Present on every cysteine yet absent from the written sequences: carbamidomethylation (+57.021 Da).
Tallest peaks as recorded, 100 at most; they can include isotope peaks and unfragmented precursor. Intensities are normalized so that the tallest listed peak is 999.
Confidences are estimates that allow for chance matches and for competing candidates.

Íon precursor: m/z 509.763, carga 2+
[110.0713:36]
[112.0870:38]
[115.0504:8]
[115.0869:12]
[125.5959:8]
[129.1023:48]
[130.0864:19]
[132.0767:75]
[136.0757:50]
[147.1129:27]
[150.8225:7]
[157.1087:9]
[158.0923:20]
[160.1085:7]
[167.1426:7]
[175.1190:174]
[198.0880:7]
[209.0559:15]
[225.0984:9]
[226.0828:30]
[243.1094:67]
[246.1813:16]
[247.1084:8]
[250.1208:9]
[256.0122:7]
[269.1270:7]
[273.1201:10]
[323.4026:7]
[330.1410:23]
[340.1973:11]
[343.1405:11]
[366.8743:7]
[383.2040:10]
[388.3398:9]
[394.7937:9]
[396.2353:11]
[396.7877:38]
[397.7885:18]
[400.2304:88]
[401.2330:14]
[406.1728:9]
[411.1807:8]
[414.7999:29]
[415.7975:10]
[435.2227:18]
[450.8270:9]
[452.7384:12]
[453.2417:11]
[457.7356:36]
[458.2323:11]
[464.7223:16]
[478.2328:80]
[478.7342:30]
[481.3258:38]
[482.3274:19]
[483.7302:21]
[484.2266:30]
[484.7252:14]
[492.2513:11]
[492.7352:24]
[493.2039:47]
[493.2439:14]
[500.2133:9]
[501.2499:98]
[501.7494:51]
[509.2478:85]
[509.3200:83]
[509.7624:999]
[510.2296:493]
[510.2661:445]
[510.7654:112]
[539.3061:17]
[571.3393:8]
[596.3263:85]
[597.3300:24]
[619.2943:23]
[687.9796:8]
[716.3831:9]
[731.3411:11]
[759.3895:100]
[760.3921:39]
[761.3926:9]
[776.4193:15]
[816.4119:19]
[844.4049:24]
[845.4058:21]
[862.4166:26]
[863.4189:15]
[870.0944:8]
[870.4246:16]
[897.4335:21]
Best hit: NQYGRPQR, 0.98
PTMs: none
Bonds covered: 5 of 7
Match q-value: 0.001
Protein match: Zinc-binding protein (GQ588_05010, A0A857DFI9)
Protein positions: 53-60
Protein's organism: Dehalobacter restrictus
Termini: one end was not made by the enzyme
Residues whose order the peaks leave open: G4-R5, P6-Q7
Explained peaks:
- 112.09: imm(R-NH3)
- 136.08: imm(Y)
- 157.11: y1-H2O
- 158.09: y1-NH3
- 175.12: y1
- 225.10: b2-H2O
- 226.08: b2-NH3
- 243.11: b2
- 383.20: y3-NH3
- 400.23: y3
- 401.23: y3 iso1
- 406.17: b3
- 452.74: y7++
- 453.24: y7++ iso1
- 501.25: precursor-NH3++
- 501.75: precursor-NH3++ iso1
- 509.76: precursor++
- 510.27: precursor++ iso1
- 510.77: precursor++ iso2
- 539.31: y4-NH3
- 596.33: y5-NH3
- 597.33: y5-NH3 iso1
- 619.29: b5
- 759.39: y6-NH3
- 760.39: y6-NH3 iso1
- 761.39: y6-NH3 iso2
- 776.42: y6
- 816.41: a7
- 844.40: b7
- 845.41: b7 iso1

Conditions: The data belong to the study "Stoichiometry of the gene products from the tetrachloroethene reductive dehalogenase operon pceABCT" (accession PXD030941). The sample comes from Dehalobacter restrictus. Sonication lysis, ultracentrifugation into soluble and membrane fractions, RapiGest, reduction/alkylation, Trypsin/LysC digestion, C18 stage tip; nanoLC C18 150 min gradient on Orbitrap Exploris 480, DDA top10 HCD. Proteins were cut into peptides with trypsin. The peptide ions were fragmented by HCD; the mass spectrometer was Orbitrap Exploris 480.